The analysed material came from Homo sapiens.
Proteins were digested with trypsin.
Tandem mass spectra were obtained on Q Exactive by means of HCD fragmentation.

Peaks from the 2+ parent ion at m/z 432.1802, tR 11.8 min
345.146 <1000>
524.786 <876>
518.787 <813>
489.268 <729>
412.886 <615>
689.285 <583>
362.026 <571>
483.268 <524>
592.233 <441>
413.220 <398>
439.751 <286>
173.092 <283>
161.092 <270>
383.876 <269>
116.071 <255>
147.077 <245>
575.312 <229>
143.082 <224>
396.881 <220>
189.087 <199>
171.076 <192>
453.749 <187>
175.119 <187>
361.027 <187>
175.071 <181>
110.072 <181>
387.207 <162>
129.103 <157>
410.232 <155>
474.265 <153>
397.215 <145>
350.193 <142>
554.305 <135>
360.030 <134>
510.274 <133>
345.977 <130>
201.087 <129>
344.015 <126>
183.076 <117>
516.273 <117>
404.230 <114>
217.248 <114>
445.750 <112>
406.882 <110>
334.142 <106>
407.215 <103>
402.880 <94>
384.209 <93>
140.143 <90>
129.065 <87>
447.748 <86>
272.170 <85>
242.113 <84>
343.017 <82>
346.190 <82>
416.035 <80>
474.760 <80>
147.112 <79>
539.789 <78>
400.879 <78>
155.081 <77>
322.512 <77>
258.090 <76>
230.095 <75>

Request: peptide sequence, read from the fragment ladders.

Precursor (2+) at m/z 432.1802: neutral mass 862.346 Da.

Reading the y ions from the C-terminus, with water plus a proton (19.018) as the start:
y1 175.119: +156.101 = R
y2 272.170: +97.051 = P
y4 592.233: +320.063 = perhaps C(+57.02) + C(+57.02)
y5 689.285: +97.052 = P
Intact peptide (MH+) less the final y ion: 174.07 = perhaps S + S

Putting the steps together: <gap 174.07>P<gap 320.063>PR. This is not a full sequence.

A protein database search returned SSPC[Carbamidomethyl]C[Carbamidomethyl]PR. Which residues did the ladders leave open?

174.07 = SS (calculated 174.064)
320.063 = C[Carbamidomethyl]C[Carbamidomethyl] (calculated 320.061)
The peptide's calculated mass is 862.343 Da.

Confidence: probable
Annotated peaks: [(147.077, "a2"), (175.071, "b2"), (175.119, "y1"), (272.170, "y2"), (345.146, "y5++"), (592.233, "y4"), (689.285, "y5")]